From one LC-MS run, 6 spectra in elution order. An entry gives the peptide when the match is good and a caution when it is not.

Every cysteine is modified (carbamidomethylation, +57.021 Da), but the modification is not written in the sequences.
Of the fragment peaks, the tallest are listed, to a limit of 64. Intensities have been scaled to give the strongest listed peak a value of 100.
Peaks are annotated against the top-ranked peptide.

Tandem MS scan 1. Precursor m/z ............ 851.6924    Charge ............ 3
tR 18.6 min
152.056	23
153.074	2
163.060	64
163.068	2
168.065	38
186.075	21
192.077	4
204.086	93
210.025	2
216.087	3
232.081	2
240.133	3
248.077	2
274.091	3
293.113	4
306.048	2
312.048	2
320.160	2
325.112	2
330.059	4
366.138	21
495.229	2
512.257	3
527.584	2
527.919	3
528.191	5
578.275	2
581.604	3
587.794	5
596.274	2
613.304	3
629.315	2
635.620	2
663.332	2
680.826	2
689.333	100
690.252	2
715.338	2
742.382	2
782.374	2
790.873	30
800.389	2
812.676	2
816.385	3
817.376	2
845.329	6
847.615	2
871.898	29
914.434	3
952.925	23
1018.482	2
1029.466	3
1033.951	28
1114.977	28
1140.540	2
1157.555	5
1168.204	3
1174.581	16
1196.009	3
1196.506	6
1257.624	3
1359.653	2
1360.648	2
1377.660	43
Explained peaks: 168.065 [HexNAc-2H2O oxonium]; 186.075 [HexNAc-H2O oxonium]; 204.086 [HexNAc oxonium]; 293.113 [YE internal]; 320.160 [b3]; 366.138 [HexHexNAc oxonium]; 495.229 [y4-NH3]; 512.257 [y4]; 527.584 [Y2^3]; 527.919 [Y2^3 iso1]; 528.191 [Hex2HexNAc oxonium]; 581.604 [Y3^3]; 587.794 [Y0^2]; 596.274 [y5-NH3]; 613.304 [y5]; 635.620 [Y4^3]; 663.332 [b6]; 689.333 [Y1^2]; 782.374 [b7-H2O]; 790.873 [Y2^2]; 800.389 [b7]; 871.898 [Y3^2]; 914.434 [b8]; 952.925 [Y4^2]; 1033.951 [Y5^2]; 1174.581 [Y0]; 1377.660 [Y1]
Proposed peptide: GVYELTHNN[Glycan:HexNAc2Hex6]K - good, 90%
Precursor error: +0.7 ppm; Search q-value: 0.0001; Order taken from the database: G1-Y3, E4-L5, N9-K10

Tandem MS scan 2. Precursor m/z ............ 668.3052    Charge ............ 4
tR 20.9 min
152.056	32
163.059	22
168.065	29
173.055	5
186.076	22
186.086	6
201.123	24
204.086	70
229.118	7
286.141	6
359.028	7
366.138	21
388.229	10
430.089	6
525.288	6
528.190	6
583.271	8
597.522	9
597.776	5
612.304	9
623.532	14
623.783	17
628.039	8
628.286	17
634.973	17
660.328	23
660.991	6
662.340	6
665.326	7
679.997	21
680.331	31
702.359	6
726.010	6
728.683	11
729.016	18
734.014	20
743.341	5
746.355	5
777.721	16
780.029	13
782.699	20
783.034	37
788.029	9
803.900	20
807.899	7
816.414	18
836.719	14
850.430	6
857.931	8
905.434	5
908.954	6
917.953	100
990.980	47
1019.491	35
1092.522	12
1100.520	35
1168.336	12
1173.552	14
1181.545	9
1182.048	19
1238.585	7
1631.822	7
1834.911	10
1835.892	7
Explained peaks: 168.065 [HexNAc-2H2O oxonium]; 186.076 [HexNAc-H2O oxonium]; 186.086 [AN internal]; 201.123 [a2]; 204.086 [HexNAc oxonium]; 229.118 [b2]; 286.141 [b3]; 366.138 [HexHexNAc oxonium]; 388.229 [y3]; 525.288 [y4]; 528.190 [Hex2HexNAc oxonium]; 612.304 [Y1^3]; 660.991 [Y1+Fuc^3]; 662.340 [y5]; 679.997 [Y2^3]; 680.331 [Y2^3 iso1]; 702.359 [y13^2]; 728.683 [Y2+Fuc^3]; 729.016 [Y2+Fuc^3 iso1]; 734.014 [Y3^3]; 788.029 [Y4^3]; 816.414 [Y0^2]; 850.430 [y7]; 917.953 [Y1^2]; 990.980 [Y1+Fuc^2]; 1019.491 [Y2^2]; 1092.522 [Y2+Fuc^2]; 1100.520 [Y3^2]; 1181.545 [Y4^2]; 1182.048 [Y4^2 iso1]; 1631.822 [Y0]; 1834.911 [Y1]
Proposed peptide: DLGPTLAN[Glycan:HexNAc2Hex3Fuc1]STHHNVR - good, 90%
Precursor error: -0.4 ppm; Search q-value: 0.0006; Order taken from the database: D1-L2, P4-N8, S9-T10, N13-R15

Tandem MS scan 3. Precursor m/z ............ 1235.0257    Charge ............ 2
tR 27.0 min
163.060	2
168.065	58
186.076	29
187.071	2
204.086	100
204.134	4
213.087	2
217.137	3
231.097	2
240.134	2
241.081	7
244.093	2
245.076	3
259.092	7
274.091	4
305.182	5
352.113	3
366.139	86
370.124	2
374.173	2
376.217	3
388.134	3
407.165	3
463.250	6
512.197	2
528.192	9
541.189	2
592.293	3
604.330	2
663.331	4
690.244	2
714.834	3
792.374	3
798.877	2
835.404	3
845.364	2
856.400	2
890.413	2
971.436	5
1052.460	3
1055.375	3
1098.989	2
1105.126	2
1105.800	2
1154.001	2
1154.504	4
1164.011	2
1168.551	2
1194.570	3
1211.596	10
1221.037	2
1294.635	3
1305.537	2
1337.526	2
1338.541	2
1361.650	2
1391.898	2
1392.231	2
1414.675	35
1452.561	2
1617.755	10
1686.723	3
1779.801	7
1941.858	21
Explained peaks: 168.065 [HexNAc-2H2O oxonium]; 186.076 [HexNAc-H2O oxonium]; 204.086 [HexNAc oxonium]; 213.087 [TE-H2O internal]; 217.137 [a2]; 231.097 [TE internal]; 366.139 [HexHexNAc oxonium]; 374.173 [b3]; 528.192 [Hex2HexNAc oxonium]; 604.330 [y5]; 835.404 [b7]; 890.413 [Y3^2]; 971.436 [Y4^2]; 1052.460 [Y5^2]; 1211.596 [Y0]; 1414.675 [Y1]; 1617.755 [Y2]; 1779.801 [Y3]; 1941.858 [Y4]
Proposed peptide: MLEAYNLTEK with an N-glycan of about 1257 Da, composition not settled - good, 90%

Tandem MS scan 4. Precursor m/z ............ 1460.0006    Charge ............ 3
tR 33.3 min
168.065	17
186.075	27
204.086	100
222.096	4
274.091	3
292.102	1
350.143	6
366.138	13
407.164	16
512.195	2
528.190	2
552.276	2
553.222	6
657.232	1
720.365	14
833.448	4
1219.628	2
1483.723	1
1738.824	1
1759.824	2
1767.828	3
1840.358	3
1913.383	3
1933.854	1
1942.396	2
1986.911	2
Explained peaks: nothing assigned
Proposed peptide: not identified

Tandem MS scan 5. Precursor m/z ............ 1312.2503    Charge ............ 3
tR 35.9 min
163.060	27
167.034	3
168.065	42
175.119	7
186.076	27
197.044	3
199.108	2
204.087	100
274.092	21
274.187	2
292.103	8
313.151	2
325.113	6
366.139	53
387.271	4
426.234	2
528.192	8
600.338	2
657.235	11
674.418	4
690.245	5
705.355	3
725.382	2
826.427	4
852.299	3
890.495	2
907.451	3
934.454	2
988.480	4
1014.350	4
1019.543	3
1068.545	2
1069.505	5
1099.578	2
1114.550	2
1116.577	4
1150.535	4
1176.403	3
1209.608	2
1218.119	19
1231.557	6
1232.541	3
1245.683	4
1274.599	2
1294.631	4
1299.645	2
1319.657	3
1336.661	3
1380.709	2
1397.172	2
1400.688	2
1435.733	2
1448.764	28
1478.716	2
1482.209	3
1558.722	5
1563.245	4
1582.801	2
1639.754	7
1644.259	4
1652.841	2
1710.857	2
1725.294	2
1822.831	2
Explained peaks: 168.065 [HexNAc-2H2O oxonium]; 175.119 [y1]; 186.076 [HexNAc-H2O oxonium]; 199.108 [PT internal]; 204.087 [HexNAc oxonium]; 274.187 [y2]; 313.151 [PTN internal]; 366.139 [HexHexNAc oxonium]; 387.271 [y3]; 426.234 [PTNL internal]; 528.192 [Hex2HexNAc oxonium]; 674.418 [y6]; 725.382 [b7]; 890.495 [y8]; 1019.543 [y9]; 1099.578 [b10]; 1116.577 [Y0^2]; 1218.119 [Y1^2]; 1319.657 [Y2^2]; 1400.688 [Y3^2]
Proposed peptide: LDAPTNLQFVNETDSTVLVR, glycosylated (about 1703 Da of glycan, composition uncertain) - good, 90%

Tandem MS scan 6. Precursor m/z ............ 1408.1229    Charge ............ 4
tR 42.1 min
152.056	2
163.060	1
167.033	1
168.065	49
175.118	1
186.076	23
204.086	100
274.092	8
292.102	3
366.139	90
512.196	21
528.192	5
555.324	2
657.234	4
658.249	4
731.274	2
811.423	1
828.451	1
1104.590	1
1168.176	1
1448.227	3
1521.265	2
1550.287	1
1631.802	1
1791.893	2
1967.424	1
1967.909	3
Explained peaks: nothing assigned
Proposed peptide: none found

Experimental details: The digest was prepared with trypsin. The spectra were recorded with HCD fragmentation.